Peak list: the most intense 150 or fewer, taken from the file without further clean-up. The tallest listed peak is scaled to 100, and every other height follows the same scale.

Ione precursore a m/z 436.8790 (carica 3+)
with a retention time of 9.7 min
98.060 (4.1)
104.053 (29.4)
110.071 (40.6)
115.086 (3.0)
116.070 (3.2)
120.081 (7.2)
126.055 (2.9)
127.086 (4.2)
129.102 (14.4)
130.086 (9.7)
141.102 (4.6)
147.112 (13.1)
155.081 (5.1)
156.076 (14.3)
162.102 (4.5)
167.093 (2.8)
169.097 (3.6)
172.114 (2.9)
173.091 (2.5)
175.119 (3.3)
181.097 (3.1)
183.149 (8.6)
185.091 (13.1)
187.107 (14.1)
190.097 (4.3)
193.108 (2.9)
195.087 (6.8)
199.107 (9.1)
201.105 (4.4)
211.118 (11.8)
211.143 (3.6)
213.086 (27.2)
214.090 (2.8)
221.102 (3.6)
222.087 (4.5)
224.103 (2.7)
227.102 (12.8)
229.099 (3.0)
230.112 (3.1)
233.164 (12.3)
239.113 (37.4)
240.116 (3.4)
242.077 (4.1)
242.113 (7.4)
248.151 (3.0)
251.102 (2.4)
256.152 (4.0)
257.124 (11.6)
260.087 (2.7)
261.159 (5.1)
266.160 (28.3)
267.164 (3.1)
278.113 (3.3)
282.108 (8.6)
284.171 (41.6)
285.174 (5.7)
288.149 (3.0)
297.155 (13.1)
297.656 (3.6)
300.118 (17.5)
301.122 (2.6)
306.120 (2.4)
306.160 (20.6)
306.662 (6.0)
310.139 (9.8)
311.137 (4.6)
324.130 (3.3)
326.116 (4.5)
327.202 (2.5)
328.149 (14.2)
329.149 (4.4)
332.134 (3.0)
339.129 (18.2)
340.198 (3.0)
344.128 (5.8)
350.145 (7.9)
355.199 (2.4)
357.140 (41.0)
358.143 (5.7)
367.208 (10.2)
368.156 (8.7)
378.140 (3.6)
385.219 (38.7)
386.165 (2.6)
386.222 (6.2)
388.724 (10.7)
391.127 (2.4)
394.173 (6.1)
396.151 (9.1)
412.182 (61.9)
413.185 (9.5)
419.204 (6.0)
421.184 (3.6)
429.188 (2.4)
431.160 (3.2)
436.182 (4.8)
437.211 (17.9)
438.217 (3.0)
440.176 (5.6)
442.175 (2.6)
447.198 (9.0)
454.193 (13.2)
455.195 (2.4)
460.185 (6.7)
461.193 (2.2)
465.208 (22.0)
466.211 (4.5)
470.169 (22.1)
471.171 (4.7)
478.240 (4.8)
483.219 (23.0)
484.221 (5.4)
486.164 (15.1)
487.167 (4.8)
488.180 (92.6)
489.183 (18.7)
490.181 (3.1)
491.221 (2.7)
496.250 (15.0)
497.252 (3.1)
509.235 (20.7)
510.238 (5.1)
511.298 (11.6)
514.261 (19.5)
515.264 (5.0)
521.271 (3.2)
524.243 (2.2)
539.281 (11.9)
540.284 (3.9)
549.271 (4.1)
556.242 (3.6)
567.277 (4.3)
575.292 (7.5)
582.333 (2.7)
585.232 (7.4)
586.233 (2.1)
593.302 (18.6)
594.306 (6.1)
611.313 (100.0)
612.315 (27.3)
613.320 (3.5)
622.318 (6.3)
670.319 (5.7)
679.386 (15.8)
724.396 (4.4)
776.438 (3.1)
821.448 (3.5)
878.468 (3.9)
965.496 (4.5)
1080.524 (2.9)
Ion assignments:
147.112  y1
284.171  y2
385.219  y3
514.261  y4
611.313  y5
306.160  y5^2+
724.396  y6
821.448  y7
878.468  y8
965.496  y9
1080.524  y10
229.099  b2
344.128  b3
431.160  b4
488.180  b5
585.232  b6
129.102  y1-18
130.086  y1-17
266.160  y2-18
367.208  y3-18
496.250  y4-18
593.302  y5-18
297.155  y5-18^2+
326.116  b3-18
470.169  b5-18
201.105  a2
460.185  a5
127.086  internal GP-28
155.081  internal GP
183.149  internal PL-28
185.091  internal PD-28
199.107  internal PE-28
211.118  internal TH-28
211.143  internal PL
213.086  internal PD
221.102  internal TH-18
224.103  internal SGP-18
227.102  internal PE
239.113  internal TH
242.077  internal DSG-18
242.113  internal SGP
260.087  internal DSG
282.108  internal PDS-18
300.118  internal PDS
310.139  internal PET-18
328.149  internal PET
350.145  internal ETH-18
355.199  internal SGPL
357.140  internal PDSG
368.156  internal ETH
454.193  internal PDSGP
465.208  internal PETH
567.277  internal PDSGPL
104.053  immonium M
110.071  immonium H
214.090  internal PD isotope
240.116  internal TH isotope
267.164  y2-18 isotope
285.174  y2 isotope
297.656  y5-18^2+ isotope
301.122  internal PDS isotope
306.662  y5^2+ isotope
358.143  internal PDSG isotope
386.222  y3 isotope
455.195  internal PDSGP isotope
466.211  internal PETH isotope
471.171  b5-18 isotope
489.183  b5 isotope
490.181  b5 2nd isotope
497.252  y4-18 isotope
515.264  y4 isotope
586.233  b6 isotope
594.306  y5-18 isotope
612.315  y5 isotope
613.320  y5 2nd isotope
Sequence: MPDSGPLPETHK, confident
Mods: none; Error: -2.1 ppm; Matched intensity: 66%; Bond coverage: 10 of 11; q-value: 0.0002; From protein: Neurosecretory protein VGF (VGF, O15240); Observed mass: 1307.615 Da; Residues the ladder does not order: M1-P2

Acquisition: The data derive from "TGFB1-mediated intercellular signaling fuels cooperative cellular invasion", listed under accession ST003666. Organism of origin: Homo sapiens. The sample: material: conditioned medium; strain: leader subpopulation. Enzyme used for proteolysis: trypsin. The mass spectrometer used was Thermo Orbitrap Fusion Lumos Tribrid, with HCD as the fragmentation method.